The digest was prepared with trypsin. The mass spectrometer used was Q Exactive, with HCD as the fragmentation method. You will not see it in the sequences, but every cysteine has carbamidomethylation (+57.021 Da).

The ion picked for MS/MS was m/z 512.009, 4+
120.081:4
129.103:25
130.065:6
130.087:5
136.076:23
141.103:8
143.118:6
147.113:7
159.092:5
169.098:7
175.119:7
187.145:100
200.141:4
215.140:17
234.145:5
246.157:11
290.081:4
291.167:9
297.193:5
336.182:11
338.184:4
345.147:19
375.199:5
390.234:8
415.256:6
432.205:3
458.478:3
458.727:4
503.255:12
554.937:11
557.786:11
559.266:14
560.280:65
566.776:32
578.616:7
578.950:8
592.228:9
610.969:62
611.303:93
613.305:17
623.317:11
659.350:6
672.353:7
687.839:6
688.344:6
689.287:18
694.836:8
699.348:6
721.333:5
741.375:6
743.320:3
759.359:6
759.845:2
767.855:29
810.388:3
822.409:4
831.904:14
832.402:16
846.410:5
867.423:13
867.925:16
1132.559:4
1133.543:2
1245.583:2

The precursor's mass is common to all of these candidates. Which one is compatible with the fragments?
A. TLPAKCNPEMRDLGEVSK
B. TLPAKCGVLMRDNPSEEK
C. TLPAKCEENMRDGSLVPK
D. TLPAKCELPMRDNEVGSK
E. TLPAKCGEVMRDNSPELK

D: TLPAKCELPMRDNEVGSK. Matched b and y ions: 11 for A, 10 for B, 12 for C, 15 for D and 10 for E.

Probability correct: 0.99
Labelled peaks: 147.11 -> y1; 234.15 -> y2; 291.17 -> y3; 390.23 -> y4; 566.78 -> y10^2+; 623.32 -> y11^2+; 687.84 -> y12^2+; 767.86 -> y13^2+; 831.90 -> y14^2+; 554.94 -> y14^3+; 867.42 -> y15^2+; 578.62 -> y15^3+; 610.97 -> y16^3+; 458.48 -> y16^4+; 215.14 -> b2; 336.18 -> b6^2+; 129.10 -> y1-18; 130.09 -> y1-17; 187.15 -> a2; 141.10 -> internal PA-28; 169.10 -> internal PA; 200.14 -> internal AK; 290.08 -> internal CE; 297.19 -> internal PAK; 699.35 -> internal PAKCEL; 743.32 -> internal PMRDNE; 458.73 -> y16^4+ iso1; 578.95 -> y15^3+ iso1; 611.30 -> y16^3+ iso1; 688.34 -> y12^2+ iso1; 832.40 -> y14^2+ iso1; 867.93 -> y15^2+ iso1